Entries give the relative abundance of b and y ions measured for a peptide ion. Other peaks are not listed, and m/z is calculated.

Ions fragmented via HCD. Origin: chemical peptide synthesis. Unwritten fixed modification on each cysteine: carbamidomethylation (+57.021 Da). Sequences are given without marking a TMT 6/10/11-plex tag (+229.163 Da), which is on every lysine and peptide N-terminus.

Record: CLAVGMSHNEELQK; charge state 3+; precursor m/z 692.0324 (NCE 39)
376.276 : 94% = y1
390.201 : 36% = b1
503.285 : 38% = b2
504.334 : 79% = y2
543.275 : 25% = b8²⁺
563.806 : 14% = y7²⁺
574.322 : 90% = b3
600.297 : 47% = b9²⁺
607.322 : 5% = y8²⁺
617.418 : 67% = y3
664.818 : 31% = b10²⁺
673.390 : 62% = b4
701.353 : 3% = y10²⁺
729.339 : 23% = b11²⁺
730.412 : 100% = b5
746.461 : 43% = y4
785.881 : 5% = b12²⁺
786.406 : 3% = y12²⁺
842.948 : 2% = y13²⁺
861.452 : 54% = b6
875.504 : 37% = y5
948.484 : 67% = b7
989.547 : 36% = y6
1085.543 : 3% = b8
1126.605 : 4% = y7
1199.586 : 2% = b9
1213.637 : 4% = y8
1401.699 : 2% = y10

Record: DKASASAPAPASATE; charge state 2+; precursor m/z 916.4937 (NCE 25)
148.060 : 1% = y1
249.108 : 8% = y2
320.145 : 2% = y3
345.197 : 14% = b1
407.177 : 3% = y4
545.319 : 10% = b7²⁺
575.267 : 93% = y6
593.845 : 3% = b8²⁺
629.364 : 43% = b9²⁺
646.304 : 2% = y7
677.890 : 6% = b10²⁺
702.455 : 3% = b2
713.409 : 55% = b11²⁺
743.357 : 52% = y8
756.925 : 57% = b12²⁺
773.492 : 4% = b3
792.443 : 100% = b13²⁺
814.394 : 11% = y9
842.967 : 86% = b14²⁺
860.524 : 4% = b4
901.426 : 5% = y10
931.561 : 8% = b5
1018.593 : 9% = b6
1089.630 : 44% = b7
1257.720 : 47% = b9
1425.810 : 2% = b11
1487.790 : 3% = y14

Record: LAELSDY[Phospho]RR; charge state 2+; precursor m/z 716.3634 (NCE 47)
175.119 : 100% = y1
331.220 : 3% = y2
343.254 : 56% = b1
414.291 : 35% = b2
445.200 : 2% = y6²⁺
543.334 : 52% = b3
574.250 : 6% = y3
656.418 : 12% = b4
743.450 : 4% = b5
858.477 : 13% = b6
1101.507 : 3% = b7

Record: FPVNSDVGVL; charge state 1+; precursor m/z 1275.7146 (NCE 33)
377.239 : 100% = b1
474.291 : 14% = b2
573.360 : 28% = b3
687.403 : 24% = b4
774.435 : 11% = b5
889.462 : 88% = b6
899.483 : 12% = y9
988.530 : 22% = b7
1045.552 : 29% = b8
1144.620 : 23% = b9

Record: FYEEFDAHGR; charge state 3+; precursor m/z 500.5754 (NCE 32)
175.119 : 24% = y1
185.103 : 32% = y3²⁺
220.622 : 32% = y4²⁺
232.140 : 36% = y2
278.135 : 18% = y5²⁺
351.670 : 18% = y6²⁺
369.199 : 50% = y3
377.239 : 34% = b1
416.191 : 2% = y7²⁺
440.236 : 70% = y4
540.302 : 70% = b2
555.263 : 91% = y5
669.345 : 91% = b3
702.332 : 41% = y6
798.387 : 100% = b4
831.374 : 13% = y7
945.456 : 7% = b5
1060.483 : 28% = b6
1123.480 : 3% = y9
1131.520 : 4% = b7

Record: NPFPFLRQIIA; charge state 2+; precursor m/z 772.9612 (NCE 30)
316.223 : 20% = y3
344.213 : 100% = b1
551.324 : 20% = b7²⁺
588.334 : 30% = b3
615.353 : 10% = b8²⁺
671.895 : 30% = b9²⁺
728.437 : 50% = b10²⁺
957.588 : 30% = y8
1201.709 : 70% = y10

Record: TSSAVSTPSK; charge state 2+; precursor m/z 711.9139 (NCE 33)
331.218 : 22% = b1
376.276 : 28% = y1
418.250 : 6% = b2
505.282 : 11% = b3
560.361 : 100% = y3
576.319 : 50% = b4
661.408 : 28% = y4
675.387 : 50% = b5
748.440 : 72% = y5
762.419 : 44% = b6
847.509 : 11% = y6
863.467 : 39% = b7
1092.610 : 11% = y9

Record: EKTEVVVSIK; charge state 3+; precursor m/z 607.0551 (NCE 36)
358.739 : 6% = b2²⁺
359.213 : 5% = b1
376.276 : 37% = y1
409.263 : 7% = b3²⁺
473.784 : 95% = b4²⁺
489.360 : 21% = y2
523.318 : 90% = b5²⁺
572.853 : 100% = b6²⁺
576.392 : 72% = y3
622.387 : 45% = b7²⁺
665.903 : 27% = b8²⁺
675.460 : 57% = y4
716.471 : 1% = b2
722.445 : 2% = b9²⁺
730.976 : 11% = y9²⁺
774.529 : 32% = y5
817.518 : 2% = b3
873.597 : 15% = y6
946.561 : 10% = b4
1002.640 : 4% = y7
1045.629 : 11% = b5
1103.687 : 5% = y8
1144.698 : 13% = b6
1243.766 : 7% = b7
1330.798 : 4% = b8
1443.882 : 1% = b9

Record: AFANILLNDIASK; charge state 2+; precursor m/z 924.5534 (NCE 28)
301.207 : 56% = b1
376.276 : 38% = y1
448.276 : 49% = b2
463.308 : 58% = y2
519.313 : 52% = b3
534.345 : 58% = y3
633.356 : 54% = b4
647.429 : 100% = y4
746.440 : 89% = b5
762.456 : 25% = y5
859.524 : 69% = b6
876.499 : 61% = y6
972.608 : 47% = b7
989.583 : 58% = y7
1086.651 : 12% = b8
1102.667 : 58% = y8
1201.678 : 43% = b9
1215.751 : 14% = y9
1314.762 : 13% = b10
1329.794 : 16% = y10
1385.799 : 11% = b11
1400.831 : 11% = y11
1547.899 : 11% = y12

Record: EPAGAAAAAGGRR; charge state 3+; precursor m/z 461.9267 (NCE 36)
175.119 : 100% = y1
294.172 : 13% = y6²⁺
329.691 : 18% = y7²⁺
331.220 : 9% = y2
359.213 : 39% = b1
429.239 : 9% = y10²⁺
445.263 : 17% = y4
456.266 : 12% = b2
513.284 : 55% = y12²⁺
516.300 : 22% = y5
527.303 : 8% = b3
584.324 : 50% = b4
587.337 : 14% = y6
605.331 : 8% = b12²⁺
655.361 : 67% = b5
658.374 : 8% = y7
726.398 : 35% = b6
797.435 : 21% = b7

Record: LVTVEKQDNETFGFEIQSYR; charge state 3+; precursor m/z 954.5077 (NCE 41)
175.119 : 46% = y1
338.182 : 11% = y2
343.254 : 100% = b1
425.214 : 15% = y3
442.323 : 47% = b2
543.370 : 42% = b3
553.273 : 12% = y4
564.873 : 5% = b6²⁺
628.903 : 4% = b7²⁺
642.439 : 18% = b4
666.357 : 21% = y5
686.416 : 18% = b8²⁺
771.481 : 19% = b5
795.400 : 6% = y6
807.959 : 10% = b10²⁺
858.483 : 5% = b11²⁺
932.017 : 6% = b12²⁺
960.528 : 5% = b13²⁺
999.489 : 12% = y8
1146.558 : 6% = y9
1247.605 : 6% = y10
1490.691 : 7% = y12

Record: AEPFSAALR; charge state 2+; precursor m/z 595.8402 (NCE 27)
175.119 : 79% = y1
301.207 : 33% = b1
381.219 : 5% = y7²⁺
430.250 : 100% = b2
674.371 : 10% = b4
761.430 : 98% = y7
832.440 : 18% = b6
890.473 : 22% = y8
903.477 : 47% = b7
1016.561 : 37% = b8

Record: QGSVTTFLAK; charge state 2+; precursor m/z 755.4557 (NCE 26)
358.229 : 88% = b1
376.276 : 100% = y1
415.250 : 22% = b2
447.313 : 78% = y2
502.282 : 40% = b3
560.397 : 50% = y3
601.351 : 56% = b4
702.398 : 38% = b5
707.465 : 32% = y4
803.446 : 39% = b6
808.513 : 38% = y5
909.561 : 71% = y6
950.514 : 49% = b7
1008.629 : 24% = y7
1063.599 : 48% = b8
1134.636 : 46% = b9
1152.683 : 89% = y9

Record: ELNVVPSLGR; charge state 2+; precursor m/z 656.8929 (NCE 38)
175.119 : 64% = y1
232.140 : 11% = y2
345.224 : 7% = y3
359.213 : 100% = b1
432.257 : 4% = y4
472.297 : 32% = b2
529.309 : 64% = y5
586.340 : 81% = b3
628.378 : 28% = y6
685.408 : 99% = b4
727.446 : 15% = y7
784.477 : 74% = b5
841.489 : 24% = y8
954.573 : 33% = y9
968.561 : 6% = b7
1138.667 : 7% = b9